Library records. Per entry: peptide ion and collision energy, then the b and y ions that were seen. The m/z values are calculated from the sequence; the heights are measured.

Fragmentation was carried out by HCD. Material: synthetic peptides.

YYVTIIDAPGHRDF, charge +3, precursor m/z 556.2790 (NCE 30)
	166.086|26.7 <y1>
	287.640|2.2 <y4 2+>
	327.134|88.9 <b2>
	364.677|44.4 <y6 2+>
	400.196|33.3 <y7 2+>
	426.202|6.7 <b3>
	437.214|8.9 <y3>
	457.709|11.1 <y8 2+>
	514.251|40.0 <y9 2+>
	527.250|4.4 <b4>
	570.793|31.1 <y10 2+>
	574.273|6.7 <y4>
	621.317|37.8 <y11 2+>
	631.295|15.6 <y5>
	640.334|2.2 <b5>
	670.852|35.5 <y12 2+>
	728.347|100.0 <y6>
	751.375|4.4 <b13 2+>
	752.383|8.9 <y13 2+>
	799.385|46.7 <y7>
	914.411|55.6 <y8>
	1027.496|35.5 <y9>
	1140.580|8.9 <y10>
	1241.627|4.4 <y11>

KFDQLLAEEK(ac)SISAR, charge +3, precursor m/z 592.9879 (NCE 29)
	175.119|9.0 <y1>
	246.156|8.0 <y2>
	267.156|2.0 <y5 2+>
	333.188|37.0 <y3>
	352.208|11.0 <y6 2+>
	373.216|2.0 <b6 2+>
	416.730|5.0 <y7 2+>
	446.272|32.0 <y4>
	481.251|1.0 <y8 2+>
	516.770|2.0 <y9 2+>
	519.256|9.0 <b4>
	533.304|100.0 <y5>
	632.340|35.0 <b5>
	703.410|42.0 <y6>
	745.424|33.0 <b6>
	816.461|27.0 <b7>
	832.452|33.0 <y7>
	945.504|16.0 <b8>
	961.495|16.0 <y8>
	1032.532|18.0 <y9>
	1074.547|14.0 <b9>

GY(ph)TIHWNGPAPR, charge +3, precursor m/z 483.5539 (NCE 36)
	175.119|67.0 <y1>
	220.634|27.0 <y4 2+>
	272.172|59.0 <y2>
	301.058|48.0 <b2>
	343.209|30.0 <y3>
	402.106|49.0 <b3>
	440.262|63.0 <y4>
	467.736|41.0 <y8 2+>
	497.283|88.0 <y5>
	611.326|96.0 <y6>
	652.249|16.0 <b5>
	797.405|100.0 <y7>
	934.464|27.0 <y8>

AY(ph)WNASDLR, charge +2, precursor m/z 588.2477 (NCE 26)
	175.119|10.0 <y1>
	288.203|40.0 <y2>
	315.074|100.0 <b2>
	403.230|6.0 <y3>
	431.214|5.0 <y7 2+>
	490.262|36.0 <y4>
	501.153|24.0 <b3>
	561.299|35.0 <y5>
	615.196|12.0 <b4>
	675.342|57.0 <y6>
	686.233|15.0 <b5>
	861.421|86.0 <y7>
	888.292|2.0 <b7>
	1104.451|5.0 <y8>

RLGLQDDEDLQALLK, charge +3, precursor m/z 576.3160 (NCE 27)
	147.113|28.0 <y1>
	260.197|35.0 <y2>
	270.192|17.0 <b2>
	284.682|16.0 <b5 2+>
	286.692|1.0 <y5 2+>
	327.214|20.0 <b3>
	342.195|5.0 <b6 2+>
	343.234|10.0 <y6 2+>
	373.281|16.0 <y3>
	399.709|9.0 <b7 2+>
	400.747|3.0 <y7 2+>
	440.298|93.0 <b4>
	444.318|45.0 <y4>
	464.230|6.0 <b8 2+>
	521.744|13.0 <b9 2+>
	568.357|72.0 <b5>
	572.377|69.0 <y5>
	578.286|10.0 <b10 2+>
	642.315|14.0 <b11 2+>
	677.833|24.0 <b12 2+>
	683.383|38.0 <b6>
	685.461|50.0 <y6>
	734.376|6.0 <b13 2+>
	798.410|58.0 <b7>
	800.488|100.0 <y7>
	927.453|15.0 <b8>
	929.530|36.0 <y8>
	1042.480|45.0 <b9>
	1044.557|17.0 <y9>
	1155.564|6.0 <b10>
	1159.584|23.0 <y10>
	1354.660|2.0 <b12>

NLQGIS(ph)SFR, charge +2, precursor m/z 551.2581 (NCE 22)
	175.119|6.0 <y1>
	228.134|49.0 <b2>
	322.187|2.0 <y2>
	356.193|35.0 <b3>
	409.219|5.0 <y3>
	413.214|10.0 <b4>
	437.695|46.0 <y7 2+>
	494.237|22.0 <y8 2+>
	526.298|7.0 <b5>
	576.218|26.0 <y4>
	689.302|7.0 <y5>
	746.323|100.0 <y6>
	874.382|17.0 <y7>